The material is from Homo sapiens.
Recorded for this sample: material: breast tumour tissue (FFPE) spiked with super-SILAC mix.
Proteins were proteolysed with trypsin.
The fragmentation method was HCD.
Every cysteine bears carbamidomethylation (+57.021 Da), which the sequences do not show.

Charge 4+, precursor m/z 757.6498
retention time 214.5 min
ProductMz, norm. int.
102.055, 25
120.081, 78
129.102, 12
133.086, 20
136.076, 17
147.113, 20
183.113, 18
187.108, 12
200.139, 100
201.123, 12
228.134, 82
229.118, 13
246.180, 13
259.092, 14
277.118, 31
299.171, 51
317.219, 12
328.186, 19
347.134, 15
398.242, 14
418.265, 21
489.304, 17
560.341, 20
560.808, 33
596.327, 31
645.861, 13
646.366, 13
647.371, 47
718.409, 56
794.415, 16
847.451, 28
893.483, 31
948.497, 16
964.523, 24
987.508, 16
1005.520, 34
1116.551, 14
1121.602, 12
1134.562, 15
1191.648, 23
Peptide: (+43.01)-NLAVSQ(+0.98)VVHKAVLDVFEEGTEASAATAVK [65%] / (+43.01)-N(+0.98)LAVSQVVHKAVLDVFEEGTEASAATAVK [30%]
Same sequence; the site is what is uncertain.
Observed mass: 3026.570 Da
Marked peaks for the first candidate:
102.055 immonium E
120.081 immonium F
129.102 y1-H2O
147.113 y1
187.108 internal-VS
200.139 internal-KA
201.123 y4-NH3++
229.118 internal-Q(+0.98)V
246.180 y2
259.092 internal-EE
277.118 internal-FE
317.219 y3
328.186 internal-Q(+0.98)VV
418.265 y4
489.304 y5
560.341 y6
560.808 b10++
596.327 b11++
645.861 b12++
646.366 b12++ isotope
647.371 y7
718.409 y8
847.451 y9
948.497 y10
987.508 y11-H2O
1005.520 y11
1116.551 y12-H2O
1134.562 y12
1191.648 b11